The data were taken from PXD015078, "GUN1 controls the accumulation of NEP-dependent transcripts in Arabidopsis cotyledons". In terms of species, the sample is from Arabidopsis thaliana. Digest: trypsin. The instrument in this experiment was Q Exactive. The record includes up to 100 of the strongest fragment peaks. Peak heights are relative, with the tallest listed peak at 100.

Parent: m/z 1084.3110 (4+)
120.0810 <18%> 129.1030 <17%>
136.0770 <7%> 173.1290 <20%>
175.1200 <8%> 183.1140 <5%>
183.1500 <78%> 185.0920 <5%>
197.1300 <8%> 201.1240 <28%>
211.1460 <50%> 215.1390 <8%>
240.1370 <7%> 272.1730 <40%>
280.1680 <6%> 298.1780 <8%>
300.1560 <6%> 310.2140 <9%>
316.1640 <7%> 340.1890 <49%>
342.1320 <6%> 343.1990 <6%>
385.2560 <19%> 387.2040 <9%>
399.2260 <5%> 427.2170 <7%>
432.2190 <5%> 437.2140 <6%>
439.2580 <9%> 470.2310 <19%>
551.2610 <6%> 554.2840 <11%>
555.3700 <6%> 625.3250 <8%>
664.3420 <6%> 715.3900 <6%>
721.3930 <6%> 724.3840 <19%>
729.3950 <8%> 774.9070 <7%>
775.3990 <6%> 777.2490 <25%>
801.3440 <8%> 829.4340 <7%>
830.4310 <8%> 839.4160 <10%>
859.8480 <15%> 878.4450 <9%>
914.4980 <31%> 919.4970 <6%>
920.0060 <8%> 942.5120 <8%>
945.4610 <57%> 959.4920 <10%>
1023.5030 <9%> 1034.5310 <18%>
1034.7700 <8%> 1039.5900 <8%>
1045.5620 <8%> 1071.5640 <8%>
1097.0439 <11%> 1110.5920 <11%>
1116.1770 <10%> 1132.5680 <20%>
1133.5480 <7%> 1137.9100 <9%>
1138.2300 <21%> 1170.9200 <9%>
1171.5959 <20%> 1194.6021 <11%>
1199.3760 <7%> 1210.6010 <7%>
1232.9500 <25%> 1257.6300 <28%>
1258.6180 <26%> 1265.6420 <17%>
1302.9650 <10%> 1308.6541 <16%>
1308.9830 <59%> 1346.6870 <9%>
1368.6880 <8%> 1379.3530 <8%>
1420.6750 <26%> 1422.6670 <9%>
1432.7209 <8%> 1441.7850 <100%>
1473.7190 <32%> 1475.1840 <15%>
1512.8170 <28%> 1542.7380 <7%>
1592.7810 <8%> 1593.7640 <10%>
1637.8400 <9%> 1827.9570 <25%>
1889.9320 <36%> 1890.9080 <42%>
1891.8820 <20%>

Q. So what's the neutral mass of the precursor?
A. The expression (m/z − 1.00728) × 4 evaluates to 4333.215 Da.

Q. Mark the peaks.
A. y1 = 175.1200 | y2 = 272.1730 | y3 = 385.2560 | y5 = 555.3700 | y6 = 715.3900 | y7 = 829.4340 | y8 = 942.5120 | y9 = 1071.5640 | y11 = 1257.6300 | y12 = 1420.6750 | y13^2 = 774.9070 | y14^2 = 839.4160 | y16 = 1889.9320 | y16^2 = 945.4610 | y18^2 = 1023.5030 | y19^2 = 1097.0439 | y20^2 = 1132.5680 | y22^2 = 1210.6010 | y27^2 = 1473.7190 | y29^2 = 1592.7810 | y35^3 = 1265.6420 | y36^3 = 1308.6541 | b2 = 201.1240 | b3 = 298.1780 | b2-H2O = 183.1140 | b3-H2O = 280.1680 | a2 = 173.1290 | internal VIP = 310.2140 | internal PIE = 340.1890 | internal PDE = 342.1320 | internal DAVL = 399.2260 | internal SPIE = 427.2170 | internal PIEV = 439.2580 | internal PIEVD = 554.2840 | internal PIEVDA = 625.3250 | imm(F) = 120.0810 | imm(Y) = 136.0770 | y36^3 13C = 1308.9830

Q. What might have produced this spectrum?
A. ISPIEVDAVLLTHPDVSQGVAFGVPDEKYGEEINC[Carbamidomethyl]AVIPR
Conf.: very high
Runners-up: nothing close

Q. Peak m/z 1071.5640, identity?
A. Ion: y9. m/z: 1071.5640. Corresponds to the last 9 residues (EINCAVIPR), charge 1+.

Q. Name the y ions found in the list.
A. y1, y2, y3, y5, y6, y7, y8, y9, y11, y12, y13, y14, y16, y18, y19, y20, y22, y27, y29, y35 and y36.

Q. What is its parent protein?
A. Oxalate--CoA ligase (AAE3, Q9SMT7), residues 421 to 460; it is shared, with other genes numbering 2.